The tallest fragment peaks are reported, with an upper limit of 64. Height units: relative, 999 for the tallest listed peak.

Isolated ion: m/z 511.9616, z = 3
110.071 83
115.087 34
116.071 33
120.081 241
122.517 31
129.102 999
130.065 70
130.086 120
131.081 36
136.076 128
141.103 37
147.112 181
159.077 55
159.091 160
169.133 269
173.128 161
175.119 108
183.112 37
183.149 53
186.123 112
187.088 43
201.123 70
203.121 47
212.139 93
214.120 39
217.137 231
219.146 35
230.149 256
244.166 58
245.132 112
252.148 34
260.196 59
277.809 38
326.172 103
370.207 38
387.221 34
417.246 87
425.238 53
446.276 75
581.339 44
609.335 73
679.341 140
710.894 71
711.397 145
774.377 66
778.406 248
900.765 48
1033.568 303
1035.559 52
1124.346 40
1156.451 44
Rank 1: ISATKPLDVYWLK
Reliability: 99%
Lower-ranked matches: none
Formula: C74H116N16O19
Monoisotopic mass: 1532.8603 Da
Matched intensity: 48%
Cleavages seen: 8 of 12
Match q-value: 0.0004
Neutral mass: 1532.863 Da
Annotated peaks: 129.102 y1-H2O, 130.086 y1-NH3, 136.076 imm Y, 147.112 y1, 159.091 imm W, 173.128 a2, 183.112 b2-H2O, 201.123 b2, 244.166 a3, 260.196 y2, 326.172 internal-PLD, 425.238 internal-PLDV, 446.276 y3, 581.339 y9^2, 609.335 y4, 710.894 y12^2, 774.377 internal-PLDVYW, 1033.568 y8

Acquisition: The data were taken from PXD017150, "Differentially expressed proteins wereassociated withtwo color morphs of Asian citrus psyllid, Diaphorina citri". Species of origin: Diaphorina citri. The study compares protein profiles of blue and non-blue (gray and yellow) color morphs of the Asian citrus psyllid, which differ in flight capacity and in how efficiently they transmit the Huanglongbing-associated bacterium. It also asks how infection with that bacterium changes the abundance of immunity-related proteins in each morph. Proteolysis was carried out with trypsin. Instrument = Q Exactive.